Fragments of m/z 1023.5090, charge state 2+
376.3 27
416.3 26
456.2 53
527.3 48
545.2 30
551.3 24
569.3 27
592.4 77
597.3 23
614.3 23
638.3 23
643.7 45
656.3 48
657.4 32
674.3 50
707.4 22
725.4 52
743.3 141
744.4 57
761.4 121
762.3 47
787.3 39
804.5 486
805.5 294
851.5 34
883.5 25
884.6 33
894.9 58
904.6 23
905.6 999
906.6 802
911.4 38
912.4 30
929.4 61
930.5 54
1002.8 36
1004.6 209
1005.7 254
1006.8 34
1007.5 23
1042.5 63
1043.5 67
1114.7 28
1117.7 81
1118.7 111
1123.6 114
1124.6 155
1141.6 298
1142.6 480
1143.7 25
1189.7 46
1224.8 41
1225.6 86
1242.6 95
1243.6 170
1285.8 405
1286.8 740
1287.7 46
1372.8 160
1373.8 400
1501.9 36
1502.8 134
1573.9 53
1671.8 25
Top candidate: EESGAAESPALVTPDSEK[TMT6plex], 0.99
Molecular formula: C83[13C]4H141N20[15N]O35 | Calculated mass: 2045.0003 Da | Error: +1.5 ppm | Intensity explained: 52% | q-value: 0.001 | Order not shown by the fragments: E1-A6, P9-A10, S16-E17
Peak identities: {"y1+": 376.3, "b5-H2O+": 456.2, "b6-H2O+": 527.3, "b6+": 545.2, "y3+": 592.4, "b7-H2O+": 656.3, "b7+": 674.3, "y4+": 707.4, "b8-H2O+": 743.3, "b8-H2O+ isotope": 744.4, "b8+": 761.4, "b8+ isotope": 762.3, "y5+": 804.5, "y5+ isotope": 805.5, "y6+": 905.6, "b10-H2O+": 911.4, "b10+": 929.4, "y7+": 1004.6, "b11+": 1042.5, "y8+": 1117.7, "b12-H2O+": 1123.6, "b12-NH3+": 1124.6, "b12+": 1141.6, "b13-H2O+": 1224.8, "b13-NH3+": 1225.6, "b13+": 1242.6, "y10+": 1285.8, "y11+": 1372.8, "y12+": 1501.9}

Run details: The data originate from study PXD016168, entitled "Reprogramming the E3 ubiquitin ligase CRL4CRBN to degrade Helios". Species of origin: Homo sapiens. Sample conditions: run type: fraction series; strain: Jurkat; material: cells; health: T-cell acute lymphoblastic leukemia cell line; time: 4 hours; tmt channels: vehicle (DMSO) x3, ALV1 1 µM, ALV2 1 µM; fraction: 13. Protease: trypsin. Acquisition details: instrument Orbitrap Fusion Lumos, fragmentation CID. Fragment tolerance: 0.5 m/z.